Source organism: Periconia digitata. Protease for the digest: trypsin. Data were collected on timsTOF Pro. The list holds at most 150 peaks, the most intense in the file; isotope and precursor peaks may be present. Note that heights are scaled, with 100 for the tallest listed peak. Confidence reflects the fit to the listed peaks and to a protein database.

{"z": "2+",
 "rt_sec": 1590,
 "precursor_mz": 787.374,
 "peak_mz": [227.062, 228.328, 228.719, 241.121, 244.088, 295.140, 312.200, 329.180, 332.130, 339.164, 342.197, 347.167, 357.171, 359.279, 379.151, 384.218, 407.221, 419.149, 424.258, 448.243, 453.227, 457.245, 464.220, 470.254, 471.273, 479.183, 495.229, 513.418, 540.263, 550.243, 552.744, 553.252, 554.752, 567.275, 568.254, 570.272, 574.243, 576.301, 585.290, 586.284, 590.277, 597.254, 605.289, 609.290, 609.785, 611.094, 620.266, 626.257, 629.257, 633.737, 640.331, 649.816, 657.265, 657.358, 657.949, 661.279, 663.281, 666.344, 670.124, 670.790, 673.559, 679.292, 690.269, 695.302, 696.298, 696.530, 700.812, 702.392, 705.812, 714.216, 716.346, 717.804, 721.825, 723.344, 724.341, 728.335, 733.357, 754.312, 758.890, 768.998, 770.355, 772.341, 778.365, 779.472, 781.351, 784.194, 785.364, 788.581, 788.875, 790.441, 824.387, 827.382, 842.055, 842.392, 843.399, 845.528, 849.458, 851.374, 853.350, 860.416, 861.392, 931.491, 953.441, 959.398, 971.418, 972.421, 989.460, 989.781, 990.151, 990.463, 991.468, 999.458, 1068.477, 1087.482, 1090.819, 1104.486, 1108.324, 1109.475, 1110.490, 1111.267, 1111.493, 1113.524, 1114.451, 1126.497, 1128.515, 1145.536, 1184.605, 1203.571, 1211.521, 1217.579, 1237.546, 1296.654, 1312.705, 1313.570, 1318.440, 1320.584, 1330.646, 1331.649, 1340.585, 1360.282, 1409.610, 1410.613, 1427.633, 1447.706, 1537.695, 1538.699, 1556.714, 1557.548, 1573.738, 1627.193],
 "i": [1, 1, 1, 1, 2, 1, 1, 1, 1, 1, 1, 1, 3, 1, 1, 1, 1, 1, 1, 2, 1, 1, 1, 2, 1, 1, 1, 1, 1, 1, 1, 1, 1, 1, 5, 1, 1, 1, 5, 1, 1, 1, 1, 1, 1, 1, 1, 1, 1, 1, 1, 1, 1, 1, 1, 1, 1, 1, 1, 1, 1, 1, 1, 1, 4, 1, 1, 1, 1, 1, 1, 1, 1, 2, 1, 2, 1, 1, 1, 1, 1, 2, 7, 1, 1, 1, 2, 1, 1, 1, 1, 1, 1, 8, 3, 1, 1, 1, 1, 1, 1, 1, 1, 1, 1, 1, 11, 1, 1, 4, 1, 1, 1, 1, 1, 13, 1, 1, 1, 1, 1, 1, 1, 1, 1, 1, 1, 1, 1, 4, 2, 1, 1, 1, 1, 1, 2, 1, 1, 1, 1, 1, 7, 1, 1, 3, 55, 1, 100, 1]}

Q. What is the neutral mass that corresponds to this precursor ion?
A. 1572.733 Da = 2 × (m/z − 1.00728).

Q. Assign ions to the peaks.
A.
y4: 448.243
y7 +AEH: 785.364
y8 +G: 842.392
y9^2+ +F: 495.229
y10 +D: 1104.486
y10^2+: 552.744
y11 +L: 1217.579
y11^2+: 609.290
y12 +L: 1330.646
y13^2+ +D: 723.344
b2 +QD: 244.088
b3 +L: 357.171
b4 +L: 470.254
b5 +D: 585.290
b8 +FGA: 860.416
b9 +E: 989.460
b10 +H: 1126.497
b13 +TEA: 1427.633
y8-H2O: 824.387
b2-NH3: 227.062
b3-H2O: 339.164
b4-NH3: 453.227
b5-H2O: 567.275
b5-NH3: 568.254
b7-NH3: 772.341
b10-NH3: 1109.475
b10-H2O^2+: 554.752
b13-H2O: 1409.610
b13-NH3: 1410.613
b13-NH3^2+: 705.812
a3: 329.180
prec-H2O^2+: 778.365
prec: 1573.738
int(DLL): 342.197
y8 isotope: 843.399
b9 isotope: 990.463
b9 2nd isotope: 991.468
y12 isotope: 1331.649

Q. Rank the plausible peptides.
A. QDLLDFGAEHTEAK [0.99]

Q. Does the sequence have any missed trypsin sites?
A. Zero.

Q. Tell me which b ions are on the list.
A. b2, b3, b4, b5, b8, b9, b10 and b13.

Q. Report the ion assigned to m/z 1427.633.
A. Peak at m/z 1427.633, assigned b13: the first 13 residues (QDLLDFGAEHTEA), charge 1+.